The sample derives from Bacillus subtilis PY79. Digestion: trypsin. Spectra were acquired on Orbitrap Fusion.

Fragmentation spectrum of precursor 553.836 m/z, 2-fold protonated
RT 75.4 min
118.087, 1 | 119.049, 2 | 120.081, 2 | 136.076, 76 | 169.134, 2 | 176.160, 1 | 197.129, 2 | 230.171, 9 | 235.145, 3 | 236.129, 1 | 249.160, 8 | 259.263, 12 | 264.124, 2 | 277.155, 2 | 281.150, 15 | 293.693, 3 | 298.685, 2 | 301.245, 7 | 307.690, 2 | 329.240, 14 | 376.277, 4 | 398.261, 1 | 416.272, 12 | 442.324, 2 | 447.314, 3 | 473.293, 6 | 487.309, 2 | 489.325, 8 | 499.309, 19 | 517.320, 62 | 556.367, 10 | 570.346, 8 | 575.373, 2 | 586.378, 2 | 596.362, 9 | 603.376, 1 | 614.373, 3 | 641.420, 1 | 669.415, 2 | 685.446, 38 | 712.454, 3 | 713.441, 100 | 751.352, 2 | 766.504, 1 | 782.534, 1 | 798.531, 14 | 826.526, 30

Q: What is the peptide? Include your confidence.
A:
- [TMT6plex]-VSTPVLYV: near certain

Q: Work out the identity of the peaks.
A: 118.087 = y1+, 136.076 = imm. Y, 169.134 = int. PV-CO, 197.129 = int. PV, 230.171 = intact tag, 249.160 = int. LY-CO, 277.155 = int. LY, 281.150 = y2+, 301.245 = a1+, 329.240 = b1+, 398.261 = b2-H2O+, 416.272 = b2+, 489.325 = a3+, 499.309 = b3-H2O+, 517.320 = b3+, 586.378 = a4+, 596.362 = b4-H2O+, 614.373 = b4+, 685.446 = a5+, 713.441 = b5+, 798.531 = a6+, 826.526 = b6+

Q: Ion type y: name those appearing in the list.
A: y1 and y2.

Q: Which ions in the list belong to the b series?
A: b1, b2, b3, b4, b5 and b6.

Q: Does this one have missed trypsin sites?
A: There are none.

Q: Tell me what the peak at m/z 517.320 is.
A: The peak at m/z 517.320 belongs to b3+, i.e. the first 3 residues (VST), charge 1+.